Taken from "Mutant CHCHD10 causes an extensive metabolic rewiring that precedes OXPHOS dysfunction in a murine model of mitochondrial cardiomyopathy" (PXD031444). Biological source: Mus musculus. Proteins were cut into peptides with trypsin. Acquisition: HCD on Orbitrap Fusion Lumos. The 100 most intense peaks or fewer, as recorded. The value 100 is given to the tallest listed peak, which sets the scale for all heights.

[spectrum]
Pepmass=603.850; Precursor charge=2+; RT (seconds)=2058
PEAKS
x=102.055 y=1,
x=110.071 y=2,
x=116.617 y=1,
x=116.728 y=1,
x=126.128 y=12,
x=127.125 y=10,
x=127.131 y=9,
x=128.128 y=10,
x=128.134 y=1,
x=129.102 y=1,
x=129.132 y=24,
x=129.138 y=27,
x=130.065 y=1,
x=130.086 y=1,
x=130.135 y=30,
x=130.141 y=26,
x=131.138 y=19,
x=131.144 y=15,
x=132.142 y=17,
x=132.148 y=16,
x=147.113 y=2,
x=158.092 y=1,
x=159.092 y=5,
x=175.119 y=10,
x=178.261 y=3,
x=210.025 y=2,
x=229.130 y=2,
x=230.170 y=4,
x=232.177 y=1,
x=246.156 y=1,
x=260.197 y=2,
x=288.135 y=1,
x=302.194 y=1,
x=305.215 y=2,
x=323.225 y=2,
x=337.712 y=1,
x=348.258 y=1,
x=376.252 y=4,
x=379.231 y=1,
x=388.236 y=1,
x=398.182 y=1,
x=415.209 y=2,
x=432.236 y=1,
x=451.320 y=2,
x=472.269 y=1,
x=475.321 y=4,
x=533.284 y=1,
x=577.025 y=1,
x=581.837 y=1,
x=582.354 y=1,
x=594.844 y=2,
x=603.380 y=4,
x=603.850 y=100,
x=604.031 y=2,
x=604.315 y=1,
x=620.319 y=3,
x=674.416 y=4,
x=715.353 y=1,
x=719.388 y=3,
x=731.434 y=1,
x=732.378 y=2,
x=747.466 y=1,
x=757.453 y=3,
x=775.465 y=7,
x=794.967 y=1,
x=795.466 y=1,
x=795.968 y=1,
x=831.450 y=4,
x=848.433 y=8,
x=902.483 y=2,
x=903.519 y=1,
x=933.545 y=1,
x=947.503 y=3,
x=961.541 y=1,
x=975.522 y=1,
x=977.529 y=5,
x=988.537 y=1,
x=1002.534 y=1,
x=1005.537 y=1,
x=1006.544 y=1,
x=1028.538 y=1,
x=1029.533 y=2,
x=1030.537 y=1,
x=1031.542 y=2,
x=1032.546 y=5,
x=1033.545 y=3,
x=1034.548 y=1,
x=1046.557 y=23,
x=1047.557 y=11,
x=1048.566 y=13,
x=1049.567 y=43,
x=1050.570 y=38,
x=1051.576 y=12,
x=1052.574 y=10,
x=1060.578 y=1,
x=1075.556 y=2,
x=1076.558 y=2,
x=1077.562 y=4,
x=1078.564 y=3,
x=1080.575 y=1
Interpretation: [+304.2071]-AVQATWAR 0.99
Explained intensity: 60%; Bonds covered: 6 of 7; From protein: Cytoglobin (Cygb, Q9CX80); Position in protein: 26-33; Organism: Mus musculus; Observed mass: 1205.685 Da; Order not shown by the fragments: Q3-A4
Fragment ions:
mz,ion
175.119,y1
246.156,y2
432.236,y3
533.284,y4
732.378,y6
831.450,y7
376.252,b1
475.321,b2
674.416,b4
775.465,b5
961.541,b6
158.092,y1-17
229.130,y2-17
415.209,y3-17
715.353,y6-17
757.453,b5-18
348.258,a1
747.466,a5
933.545,a6
594.844,precursor-18^2+
603.850,precursor^2+
159.092,Imm-W
305.215,tag ion
126.128,reporter ion
127.125,reporter ion
127.131,reporter ion
128.128,reporter ion
128.134,reporter ion
129.132,reporter ion
129.138,reporter ion
130.135,reporter ion
130.141,reporter ion
131.138,reporter ion
131.144,reporter ion
132.142,reporter ion
132.148,reporter ion